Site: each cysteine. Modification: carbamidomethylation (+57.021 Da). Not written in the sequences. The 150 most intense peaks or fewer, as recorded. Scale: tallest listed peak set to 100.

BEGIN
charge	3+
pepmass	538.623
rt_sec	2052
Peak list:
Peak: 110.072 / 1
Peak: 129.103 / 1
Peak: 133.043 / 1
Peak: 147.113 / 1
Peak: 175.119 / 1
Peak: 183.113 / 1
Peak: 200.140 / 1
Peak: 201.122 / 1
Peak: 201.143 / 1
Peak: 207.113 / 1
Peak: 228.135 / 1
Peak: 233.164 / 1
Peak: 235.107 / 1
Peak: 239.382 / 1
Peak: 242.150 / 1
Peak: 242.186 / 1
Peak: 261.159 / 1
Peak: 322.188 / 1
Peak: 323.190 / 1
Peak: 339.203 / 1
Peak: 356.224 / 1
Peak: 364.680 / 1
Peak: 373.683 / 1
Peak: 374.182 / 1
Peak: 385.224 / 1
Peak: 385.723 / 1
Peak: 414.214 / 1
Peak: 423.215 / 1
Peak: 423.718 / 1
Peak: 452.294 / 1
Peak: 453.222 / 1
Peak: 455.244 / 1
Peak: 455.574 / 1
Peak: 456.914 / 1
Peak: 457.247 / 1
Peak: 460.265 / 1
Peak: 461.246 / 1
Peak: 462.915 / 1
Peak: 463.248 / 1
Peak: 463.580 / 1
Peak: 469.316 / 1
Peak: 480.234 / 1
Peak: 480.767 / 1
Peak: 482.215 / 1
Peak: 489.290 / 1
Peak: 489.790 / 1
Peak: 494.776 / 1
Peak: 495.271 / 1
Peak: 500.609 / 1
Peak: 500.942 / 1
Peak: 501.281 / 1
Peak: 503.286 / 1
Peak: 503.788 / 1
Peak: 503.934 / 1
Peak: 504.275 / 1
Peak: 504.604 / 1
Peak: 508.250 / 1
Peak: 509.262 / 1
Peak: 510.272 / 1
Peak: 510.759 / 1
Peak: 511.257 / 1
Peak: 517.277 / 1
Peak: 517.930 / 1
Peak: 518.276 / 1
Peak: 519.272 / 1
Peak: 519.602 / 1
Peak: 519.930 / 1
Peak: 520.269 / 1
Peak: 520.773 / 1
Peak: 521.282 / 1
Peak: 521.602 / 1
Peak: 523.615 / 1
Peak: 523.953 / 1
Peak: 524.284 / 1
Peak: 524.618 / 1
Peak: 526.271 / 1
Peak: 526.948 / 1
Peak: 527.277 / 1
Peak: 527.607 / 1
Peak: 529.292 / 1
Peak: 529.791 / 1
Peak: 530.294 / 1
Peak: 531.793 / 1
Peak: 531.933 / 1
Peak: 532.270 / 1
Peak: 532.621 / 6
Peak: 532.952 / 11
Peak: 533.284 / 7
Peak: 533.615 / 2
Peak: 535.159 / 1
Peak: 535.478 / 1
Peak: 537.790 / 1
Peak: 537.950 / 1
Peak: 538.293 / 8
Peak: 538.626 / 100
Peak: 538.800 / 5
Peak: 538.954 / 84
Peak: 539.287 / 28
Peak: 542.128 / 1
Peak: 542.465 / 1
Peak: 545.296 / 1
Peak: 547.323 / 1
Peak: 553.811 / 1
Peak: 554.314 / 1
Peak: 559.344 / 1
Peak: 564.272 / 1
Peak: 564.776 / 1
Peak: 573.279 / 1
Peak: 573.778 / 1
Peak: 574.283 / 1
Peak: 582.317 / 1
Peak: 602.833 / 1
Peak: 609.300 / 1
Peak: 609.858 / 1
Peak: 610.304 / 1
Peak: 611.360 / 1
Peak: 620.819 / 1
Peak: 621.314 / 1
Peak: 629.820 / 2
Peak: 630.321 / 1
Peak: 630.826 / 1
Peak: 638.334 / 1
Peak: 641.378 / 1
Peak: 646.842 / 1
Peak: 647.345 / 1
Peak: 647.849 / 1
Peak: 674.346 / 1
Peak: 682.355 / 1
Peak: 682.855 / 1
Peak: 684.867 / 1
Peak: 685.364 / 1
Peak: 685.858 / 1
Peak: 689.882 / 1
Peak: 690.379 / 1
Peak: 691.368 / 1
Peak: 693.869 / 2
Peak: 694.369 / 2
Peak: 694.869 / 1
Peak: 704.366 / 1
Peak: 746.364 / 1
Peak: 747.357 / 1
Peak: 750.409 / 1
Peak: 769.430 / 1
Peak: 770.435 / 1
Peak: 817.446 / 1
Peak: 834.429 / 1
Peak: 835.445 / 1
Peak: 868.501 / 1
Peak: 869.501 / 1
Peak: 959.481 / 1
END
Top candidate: NLKIWNVHTGEFR (0.99)
Formula: C74H112N22O19
Theoretical neutral mass: 1612.8474 Da
Bond coverage: 12 of 12
Observed mass: 1612.847 Da
Identified fragments:
m/z 538.626: p^3+
m/z 532.952: p-NH3^3+
m/z 533.284: p-NH3^3+ isotope
m/z 532.621: p-H2O^3+
m/z 693.869: y11^2+
m/z 629.820: y10^2+
m/z 694.369: y11^2+ isotope
m/z 533.615: p-NH3^3+ 2nd isotope
m/z 630.321: y10^2+ isotope
m/z 609.300: y5
m/z 646.842: b11^2+
m/z 200.140: a2
m/z 573.279: y9^2+
m/z 322.188: y2
m/z 503.286: b8^2+
m/z 462.915: y11^3+
m/z 647.345: b11^2+ isotope
m/z 373.683: y6^2+
m/z 463.248: y11^3+ isotope
m/z 228.135: b2
m/z 553.811: b9^2+
m/z 573.778: y9^2+ isotope
m/z 503.788: b8^2+ isotope
m/z 508.250: y4
m/z 746.364: y6
m/z 694.869: y11^2+ 2nd isotope
m/z 500.609: y12^3+
m/z 500.942: y12^3+ isotope
m/z 868.501: b7
m/z 630.826: y10^2+ 2nd isotope
m/z 610.304: y5 isotope
m/z 554.314: b9^2+ isotope
m/z 469.316: b4
m/z 110.072: immonium H
m/z 647.849: b11^2+ 2nd isotope
m/z 769.430: b6
m/z 175.119: y1
m/z 374.182: y6^2+ isotope
m/z 620.819: y10-H2O^2+
m/z 423.215: y7^2+
m/z 501.281: y12^3+ 2nd isotope
m/z 638.334: b11-NH3^2+
m/z 463.580: y11^3+ 2nd isotope
m/z 480.234: y8^2+
m/z 869.501: b7 isotope
m/z 356.224: b3
m/z 684.867: y11-H2O^2+
m/z 323.190: y2 isotope
m/z 339.203: b3-NH3
m/z 364.680: y6-H2O^2+
m/z 494.776: b8-NH3^2+
m/z 685.364: y11-H2O^2+ isotope
m/z 385.224: b6^2+
m/z 201.143: a2 isotope
m/z 414.214: y7-H2O^2+
m/z 564.272: y9-H2O^2+
m/z 770.435: b6 isotope
m/z 750.409: y12^2+
m/z 574.283: y9^2+ 2nd isotope
m/z 545.296: b9-NH3^2+
m/z 452.294: b4-NH3
m/z 242.186: int LK
m/z 385.723: b6^2+ isotope
m/z 423.718: y7^2+ isotope
m/z 959.481: y8
m/z 582.317: b10^2+

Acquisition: Peptides were fragmented with HCD. The sample consists of synthetic peptides.